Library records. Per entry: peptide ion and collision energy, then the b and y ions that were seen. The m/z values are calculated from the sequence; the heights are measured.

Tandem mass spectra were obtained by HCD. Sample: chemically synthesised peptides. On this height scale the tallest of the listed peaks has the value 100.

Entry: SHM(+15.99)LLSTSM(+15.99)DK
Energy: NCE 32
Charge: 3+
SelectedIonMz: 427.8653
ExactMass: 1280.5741
peakList:
  147.113: 21  # y1
  225.098: 49  # b2
  262.140: 18  # y2
  299.131: 2  # y5^2
  372.134: 100  # b3
  409.175: 13  # y3
  485.218: 99  # b4
  496.207: 33  # y4
  597.255: 20  # y5
  598.302: 4  # b5
  684.287: 48  # y6

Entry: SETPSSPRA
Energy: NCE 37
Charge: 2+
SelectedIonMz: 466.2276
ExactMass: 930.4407
peakList:
  217.082: 64  # b2
  307.666: 34  # y6^2
  343.209: 11  # y3
  430.241: 19  # y4
  517.273: 53  # y5
  614.326: 100  # y6
  715.373: 26  # y7

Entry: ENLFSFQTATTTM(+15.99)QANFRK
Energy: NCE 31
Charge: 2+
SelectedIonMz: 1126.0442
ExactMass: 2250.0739
peakList:
  244.093: 83  # b2
  303.214: 17  # y2
  357.177: 100  # b3
  450.282: 9  # y3
  504.245: 16  # b4
  564.325: 27  # y4
  591.277: 7  # b5
  635.362: 22  # y5
  738.346: 8  # b6
  757.375: 5  # y13^2
  763.421: 21  # y6
  830.909: 25  # y14^2
  866.404: 14  # b7
  874.425: 23  # y15^2
  910.456: 19  # y7
  947.959: 34  # y16^2
  967.452: 8  # b8
  1004.501: 19  # y17^2
  1011.504: 30  # y8
  1112.552: 34  # y9
  1213.599: 53  # y10
  1284.636: 42  # y11
  1385.684: 50  # y12
  1513.743: 31  # y13
  1660.811: 6  # y14
  1747.843: 6  # y15

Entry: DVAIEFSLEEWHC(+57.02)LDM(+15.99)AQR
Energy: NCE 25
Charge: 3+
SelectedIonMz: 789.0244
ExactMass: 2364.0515
peakList:
  175.119: 1  # y1
  215.103: 28  # b2
  286.140: 38  # b3
  399.224: 9  # b4
  521.250: 5  # y4
  523.729: 2  # y8^2
  528.266: 5  # b5
  616.769: 4  # y9^2
  675.335: 5  # b6
  681.290: 4  # y10^2
  745.811: 9  # y11^2
  802.353: 10  # y12^2
  845.869: 27  # y13^2
  909.392: 4  # y7
  919.403: 56  # y14^2
  983.925: 100  # y15^2
  1040.467: 35  # y16^2
  1046.451: 5  # y8
  1075.985: 56  # y17^2
  1232.530: 2  # y9

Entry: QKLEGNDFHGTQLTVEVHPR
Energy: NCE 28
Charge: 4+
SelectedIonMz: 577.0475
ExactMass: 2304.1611
peakList:
  175.119: 9  # y1
  205.119: 11  # y3^2
  254.653: 13  # y4^2
  272.172: 29  # y2
  319.174: 11  # y5^2
  368.709: 20  # y6^2
  370.245: 5  # b3
  409.231: 43  # y3
  419.233: 12  # y7^2
  458.581: 4  # y12^3
  490.244: 4  # b13^3
  507.604: 19  # y13^3
  508.299: 28  # y4
  523.927: 7  # b14^3
  602.968: 20  # y16^3
  614.291: 9  # b11^2
  618.838: 12  # y11^2
  637.342: 57  # y5
  645.982: 14  # y17^3
  678.321: 24  # b12^2
  683.676: 24  # y18^3
  687.368: 100  # y12^2
  734.863: 15  # b13^2
  736.410: 36  # y6
  785.379: 15  # b7
  785.386: 15  # b14^2
  837.458: 16  # y7
  903.948: 6  # y16^2

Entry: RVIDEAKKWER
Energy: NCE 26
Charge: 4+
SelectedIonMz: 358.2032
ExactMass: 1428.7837
peakList:
  175.119: 13  # y1
  242.648: 1  # b4^2
  245.624: 2  # y3^2
  256.177: 100  # b2
  273.161: 23  # y6^3
  304.162: 12  # y2
  309.672: 5  # y4^2
  316.175: 6  # y7^3
  354.517: 8  # y8^3
  369.261: 37  # b3
  373.719: 21  # y5^2
  376.217: 1  # b9^3
  392.212: 1  # y9^3
  409.238: 45  # y6^2
  425.235: 1  # y10^3
  470.782: 1  # b8^2
  473.759: 32  # y7^2
  484.288: 52  # b4
  490.241: 29  # y3
  531.272: 100  # y8^2
  587.814: 4  # y9^2
  613.330: 12  # b5
  618.336: 34  # y4
  637.349: 1  # y10^2
  684.367: 1  # b6
  746.431: 5  # y5
  812.462: 1  # b7
  817.468: 3  # y6

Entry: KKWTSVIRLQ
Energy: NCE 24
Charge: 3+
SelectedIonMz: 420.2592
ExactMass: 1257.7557
peakList:
  129.102: 5  # b2^2
  147.076: 7  # y1
  257.197: 2  # b2
  260.160: 4  # y2
  265.176: 10  # y4^2
  272.666: 3  # b4^2
  314.711: 8  # y5^2
  316.182: 5  # b5^2
  358.227: 2  # y6^2
  365.716: 11  # b6^2
  416.262: 24  # y3
  422.258: 2  # b7^2
  443.277: 2  # b3
  500.309: 5  # b8^2
  529.346: 100  # y4
  544.324: 4  # b4
  556.851: 6  # b9^2
  565.838: 8  # y9^2
  628.414: 22  # y5
  631.356: 6  # b5
  715.446: 10  # y6
  730.425: 5  # b6
  816.494: 1  # y7

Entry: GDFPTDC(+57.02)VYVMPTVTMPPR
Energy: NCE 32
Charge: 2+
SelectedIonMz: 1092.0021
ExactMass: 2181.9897
peakList:
  175.119: 8  # y1
  369.224: 35  # y3
  500.265: 4  # y4
  601.313: 8  # y5
  793.282: 3  # b7
  892.351: 5  # b8
  898.482: 76  # y8
  932.444: 7  # y16^2
  1005.978: 7  # y17^2
  1029.522: 73  # y9
  1128.590: 48  # y10
  1154.482: 5  # b10
  1291.654: 100  # y11
  1390.722: 23  # y12
  1550.753: 21  # y13
  1665.780: 11  # y14
  1766.827: 9  # y15
  1863.880: 5  # y16

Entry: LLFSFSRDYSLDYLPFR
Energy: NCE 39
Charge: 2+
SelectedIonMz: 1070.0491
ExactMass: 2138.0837
peakList:
  175.119: 46  # y1
  227.175: 43  # b2
  419.240: 38  # y3
  695.376: 100  # b6
  695.388: 100  # y5
  810.414: 13  # y6
  966.504: 11  # b8
  1010.531: 11  # y8
  1173.594: 25  # y9
  1288.621: 13  # y10
  1444.711: 78  # b12
  1444.722: 78  # y11
  1607.774: 11  # b13

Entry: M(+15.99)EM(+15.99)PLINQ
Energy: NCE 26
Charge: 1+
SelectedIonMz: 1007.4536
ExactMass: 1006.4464
peakList:
  147.076: 1  # y1
  261.119: 7  # y2
  277.085: 13  # b2
  374.203: 6  # y3
  424.121: 64  # b3
  487.287: 1  # y4
  521.173: 4  # b4
  584.340: 100  # y5
  634.258: 59  # b5
  731.376: 11  # y6
  747.342: 59  # b6
  860.418: 1  # y7
  861.384: 12  # b7

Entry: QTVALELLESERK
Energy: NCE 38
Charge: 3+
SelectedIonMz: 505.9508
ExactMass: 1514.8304
peakList:
  147.113: 5  # y1
  152.111: 1  # y2^2
  230.114: 4  # b2
  260.148: 3  # y4^2
  303.214: 14  # y2
  324.669: 2  # y5^2
  329.182: 2  # b3
  381.211: 10  # y6^2
  400.219: 3  # b4
  432.257: 6  # y3
  437.753: 8  # y7^2
  502.275: 7  # y8^2
  513.303: 1  # b5
  519.289: 57  # y4
  558.817: 9  # y9^2
  594.335: 11  # y10^2
  642.346: 3  # b6
  643.869: 1  # y11^2
  648.331: 100  # y5
  755.430: 1  # b7
  761.415: 73  # y6
  874.499: 36  # y7
  1003.542: 21  # y8
  1116.626: 5  # y9
  1187.663: 4  # y10

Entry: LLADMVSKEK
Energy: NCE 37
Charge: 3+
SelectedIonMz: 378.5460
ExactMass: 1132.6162
peakList:
  147.113: 20  # y1
  227.175: 19  # b2
  276.155: 46  # y2
  295.679: 2  # y5^2
  298.213: 2  # b3
  361.199: 3  # y6^2
  404.250: 29  # y3
  413.239: 5  # b4
  418.713: 2  # y7^2
  454.231: 2  # y8^2
  491.282: 100  # y4
  590.351: 55  # y5
  721.391: 22  # y6
  836.418: 16  # y7
  907.455: 8  # y8

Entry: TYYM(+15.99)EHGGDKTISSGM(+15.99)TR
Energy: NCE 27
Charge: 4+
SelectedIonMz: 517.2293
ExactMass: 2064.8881
peakList:
  175.119: 1  # y1
  265.118: 11  # b2
  276.167: 1  # y2
  327.647: 1  # y6^2
  384.189: 1  # y7^2
  423.202: 1  # y3
  434.713: 1  # y8^2
  454.886: 1  # y13^3
  480.223: 3  # y4
  497.900: 1  # y14^3
  498.761: 1  # y9^2
  546.912: 6  # y15^3
  567.255: 5  # y5
  599.745: 2  # b10^2
  601.266: 100  # y16^3
  613.296: 4  # y12^2
  650.269: 1  # b11^2
  654.288: 19  # y6
  655.621: 25  # y17^3
  681.825: 2  # y13^2
  746.346: 3  # y14^2
  767.372: 4  # y7
  819.864: 1  # y15^2
  868.419: 2  # y8